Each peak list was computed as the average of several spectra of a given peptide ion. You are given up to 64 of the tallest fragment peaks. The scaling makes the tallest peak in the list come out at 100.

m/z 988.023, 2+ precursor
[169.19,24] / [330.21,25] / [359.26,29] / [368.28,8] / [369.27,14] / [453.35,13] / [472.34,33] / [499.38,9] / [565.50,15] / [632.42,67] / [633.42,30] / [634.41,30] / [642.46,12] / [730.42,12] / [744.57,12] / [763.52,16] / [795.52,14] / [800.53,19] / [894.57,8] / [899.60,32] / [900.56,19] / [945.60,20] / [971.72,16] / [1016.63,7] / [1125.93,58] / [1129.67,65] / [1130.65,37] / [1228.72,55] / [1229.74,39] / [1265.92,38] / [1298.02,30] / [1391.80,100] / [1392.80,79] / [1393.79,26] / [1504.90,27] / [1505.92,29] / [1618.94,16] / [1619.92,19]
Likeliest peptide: LDELIYVETHLSNLSTK
Posterior probability: 0.90
Elemental formula: C88H143N21O30
Calculated monoisotopic mass: 1974.0310 Da
Intensity explained: 60%
Order not shown by the fragments: L1-L4, E8-T9, H10-K17
Assignments:
330.21,a3
453.35,b4-H2O
565.50,y10++
632.42,y6-NH3
633.42,y6-NH3 isotope
730.42,b6-NH3
800.53,y14-H2O++
899.60,y8
900.56,y8 isotope
1129.67,y10
1130.65,y10 isotope
1228.72,y11
1229.74,y11 isotope
1391.80,y12
1392.80,y12 isotope
1504.90,y13
1505.92,y13 isotope

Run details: The sample analysed here came from Zea mays. Fragmentation method: HCD. Fragments were measured at unit resolution, so match them within 0.5 m/z.